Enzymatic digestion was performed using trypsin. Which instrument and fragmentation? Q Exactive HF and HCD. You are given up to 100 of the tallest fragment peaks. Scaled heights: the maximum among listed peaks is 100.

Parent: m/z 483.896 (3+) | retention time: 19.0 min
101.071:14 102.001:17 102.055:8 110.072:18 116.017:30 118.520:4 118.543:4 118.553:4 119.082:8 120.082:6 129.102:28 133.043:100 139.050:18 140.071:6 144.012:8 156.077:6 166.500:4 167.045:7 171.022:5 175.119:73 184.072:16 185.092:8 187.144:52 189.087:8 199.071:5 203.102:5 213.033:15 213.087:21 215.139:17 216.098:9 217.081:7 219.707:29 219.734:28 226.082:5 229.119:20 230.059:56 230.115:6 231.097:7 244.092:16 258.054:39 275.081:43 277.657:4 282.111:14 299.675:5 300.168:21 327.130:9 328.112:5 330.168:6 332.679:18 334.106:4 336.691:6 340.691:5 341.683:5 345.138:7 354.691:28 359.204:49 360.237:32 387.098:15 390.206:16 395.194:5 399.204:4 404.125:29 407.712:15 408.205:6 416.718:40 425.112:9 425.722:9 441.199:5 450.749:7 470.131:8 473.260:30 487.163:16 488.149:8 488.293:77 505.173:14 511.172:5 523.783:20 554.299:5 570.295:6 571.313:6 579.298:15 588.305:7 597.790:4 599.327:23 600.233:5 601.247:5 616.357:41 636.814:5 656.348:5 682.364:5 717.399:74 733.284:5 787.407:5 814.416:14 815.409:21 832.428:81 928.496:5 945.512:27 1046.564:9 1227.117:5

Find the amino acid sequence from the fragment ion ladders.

The precursor's neutral mass is 1448.666 Da, given m/z 483.896 and charge 3+.

From a start of water plus a proton (19.018), the y ions read from the C-terminal end:
y1 175.119: +156.101 = R
y2 360.237: +185.118 = K(+57.02)
y3 488.293: +128.056 = Q
y4 616.357: +128.064 = Q
y5 717.399: +101.042 = T
y6 832.428: +115.029 = D
y7 945.512: +113.084 = L/I
y8 1046.564: +101.052 = T
Difference between MH+ and the last y ion: 403.11 = a gap, left open

Start at 1.007 (a proton) and follow the b series from the N-terminus:
b2 275.081: +274.074 = a gap consistent with C(+57.02) + N
b3 404.125: +129.044 = E
b4 505.173: +101.048 = T
b6 733.284: +228.111 = a gap consistent with D + L/I, or E + V, or M + P

Partial sequence: [274.074]ETLDTQQK(cam)R. L is written for L/I.

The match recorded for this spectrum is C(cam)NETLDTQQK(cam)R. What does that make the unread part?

274.074 Da is C(cam)N, whose residues add up to 274.074.
Its calculated mass is 1448.668 Da, and the precursor gives 1448.666.

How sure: 90%
Peak annotations:
  101.071 imm(Q)
  102.055 imm(E)
  133.043 a1
  175.119 y1
  187.144 TL-CO internal
  189.087 DT-CO internal
  199.071 DT-H2O internal
  203.102 ET-CO internal
  213.087 ET-H2O internal
  215.139 TL internal
  216.098 NE-CO internal
  217.081 DT internal
  226.082 NE-H2O internal
  229.119 LD internal
  230.115 TQ internal
  231.097 ET internal
  244.092 NE internal
  258.054 b2-NH3
  275.081 b2
  300.168 y4-NH3^2
  327.130 NET-H2O internal
  330.168 TLD internal
  345.138 NET internal
  359.204 y5^2
  360.237 y2
  387.098 b3-NH3
  404.125 b3
  407.712 y6-H2O^2
  408.205 y6-NH3^2
  416.718 y6^2
  473.260 y7^2
  487.163 b4-H2O
  488.149 b4-NH3
  488.293 y3
  505.173 b4
  523.783 y8^2
  579.298 y9-H2O^2
  588.305 y9^2
  599.327 y4-NH3
  616.357 y4
  636.814 y10-NH3^2
  717.399 y5
  733.284 b6
  814.416 y6-H2O
  815.409 y6-NH3
  832.428 y6
  928.496 y7-NH3
  945.512 y7
  1046.564 y8